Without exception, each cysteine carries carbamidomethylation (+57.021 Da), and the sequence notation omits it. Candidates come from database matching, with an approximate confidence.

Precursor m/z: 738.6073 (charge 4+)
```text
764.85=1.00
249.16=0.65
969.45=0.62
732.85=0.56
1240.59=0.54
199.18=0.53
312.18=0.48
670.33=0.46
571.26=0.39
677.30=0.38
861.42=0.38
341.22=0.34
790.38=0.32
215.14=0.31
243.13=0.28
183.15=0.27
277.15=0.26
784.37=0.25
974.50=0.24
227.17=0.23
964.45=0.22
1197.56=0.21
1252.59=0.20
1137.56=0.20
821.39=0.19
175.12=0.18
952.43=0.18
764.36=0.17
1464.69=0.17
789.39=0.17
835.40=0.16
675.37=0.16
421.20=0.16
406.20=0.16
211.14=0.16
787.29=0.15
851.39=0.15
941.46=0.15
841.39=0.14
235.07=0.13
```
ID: DRPMAVNGQVEILPM[Oxidation]M[Oxidation]YLALSYDHR (very high)
Modified residues: oxidation on M15 and oxidation on M16
Elemental formula: C128H203N35O39S3
Theoretical neutral mass: 2950.4140 Da
Cleavages seen: 15 of 24
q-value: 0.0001
Observed mass: 2950.400 Da
Residues the ladder does not order: D1-A5, V10-E11, P14-M16, S21-D23
Peak identities:
175.12: y1
183.15: internal LP-CO
199.18: internal IL-CO
211.14: internal LP
215.14: internal EI-CO
227.17: internal IL
243.13: internal EI
249.16: internal YL-CO
277.15: internal YL
312.18: y2
421.20: b8^2
571.26: b5
670.33: b6
677.30: y5
732.85: y12-CH4SO^2
764.85: y12^2
784.37: b7
789.39: y13-CH4SO^2
790.38: y6
821.39: y13^2
841.39: b8
861.42: y7
941.46: a9
952.43: b9-NH3
969.45: b9
974.50: y8
1137.56: y9
1197.56: b11
1464.69: y12-CH4SO

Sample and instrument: The digest was prepared with trypsin. Instrument = Orbitrap Fusion Lumos; fragmentation = HCD.